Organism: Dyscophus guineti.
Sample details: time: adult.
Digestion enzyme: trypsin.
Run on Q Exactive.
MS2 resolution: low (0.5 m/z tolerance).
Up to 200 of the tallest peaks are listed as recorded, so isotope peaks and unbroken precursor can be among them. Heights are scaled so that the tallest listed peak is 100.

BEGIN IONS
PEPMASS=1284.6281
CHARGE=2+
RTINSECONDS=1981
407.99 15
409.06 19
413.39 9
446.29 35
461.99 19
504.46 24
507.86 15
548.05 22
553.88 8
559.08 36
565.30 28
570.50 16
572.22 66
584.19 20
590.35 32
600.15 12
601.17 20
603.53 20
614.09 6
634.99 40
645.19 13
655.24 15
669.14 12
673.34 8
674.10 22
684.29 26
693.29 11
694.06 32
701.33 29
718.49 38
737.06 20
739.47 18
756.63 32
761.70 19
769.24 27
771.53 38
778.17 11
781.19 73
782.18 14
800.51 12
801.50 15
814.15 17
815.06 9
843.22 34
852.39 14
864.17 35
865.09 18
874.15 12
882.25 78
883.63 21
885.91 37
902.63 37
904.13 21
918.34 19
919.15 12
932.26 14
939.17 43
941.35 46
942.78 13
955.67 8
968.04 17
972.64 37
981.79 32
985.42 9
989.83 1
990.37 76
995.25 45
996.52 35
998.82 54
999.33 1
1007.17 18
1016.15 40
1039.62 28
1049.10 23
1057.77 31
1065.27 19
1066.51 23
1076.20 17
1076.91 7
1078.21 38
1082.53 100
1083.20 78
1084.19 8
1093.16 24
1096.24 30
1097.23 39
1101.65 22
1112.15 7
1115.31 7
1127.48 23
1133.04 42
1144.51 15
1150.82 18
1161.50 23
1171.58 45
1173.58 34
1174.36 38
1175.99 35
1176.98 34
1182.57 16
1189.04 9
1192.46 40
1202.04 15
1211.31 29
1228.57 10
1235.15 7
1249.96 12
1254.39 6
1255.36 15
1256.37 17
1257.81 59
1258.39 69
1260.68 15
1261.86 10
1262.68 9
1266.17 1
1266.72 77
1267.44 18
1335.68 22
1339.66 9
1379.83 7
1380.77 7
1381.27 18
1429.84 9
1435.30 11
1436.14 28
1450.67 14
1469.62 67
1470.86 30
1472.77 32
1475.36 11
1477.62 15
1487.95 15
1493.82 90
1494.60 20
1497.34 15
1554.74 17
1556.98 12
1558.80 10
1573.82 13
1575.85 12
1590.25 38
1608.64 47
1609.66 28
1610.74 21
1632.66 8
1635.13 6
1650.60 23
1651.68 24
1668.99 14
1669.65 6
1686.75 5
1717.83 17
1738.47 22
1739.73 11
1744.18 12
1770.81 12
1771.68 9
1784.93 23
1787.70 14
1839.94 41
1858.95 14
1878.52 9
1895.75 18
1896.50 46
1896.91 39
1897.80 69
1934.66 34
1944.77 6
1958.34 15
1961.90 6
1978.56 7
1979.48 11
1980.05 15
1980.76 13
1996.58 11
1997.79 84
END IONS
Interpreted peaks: 407.99 = y3 | 694.06 = y6 | 781.19 = y7 | 882.25 = y8 | 995.25 = y9 | 1082.53 = y10 | 1379.83 = y13 | 1493.82 = y14 | 1608.64 = y15 | 1895.75 = y18 | 998.82 = y19++ | 572.22 = b5 | 673.34 = b6 | 1573.82 = b15 | 1686.75 = b16 | 1787.70 = b17 | 1961.90 = b19 | 655.24 = b6-H2O | 1669.65 = b16-NH3 | 1770.81 = b17-NH3 | 1944.77 = b19-NH3 | 645.19 = a6 | 932.26 = a9 | 1161.50 = a11 | 782.18 = y7 isotope | 1380.77 = y13 isotope | 1609.66 = y15 isotope | 1771.68 = b17-NH3 isotope
ID: MEVLVTGTEDNTPVSITSSQANFK
How sure: good, 90%
Could also be: -
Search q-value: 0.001 | Source protein: PRIT domain-containing protein (A0AAU7BBB6) | Residues: 2668-2691 | Neutral mass: 2567.242 Da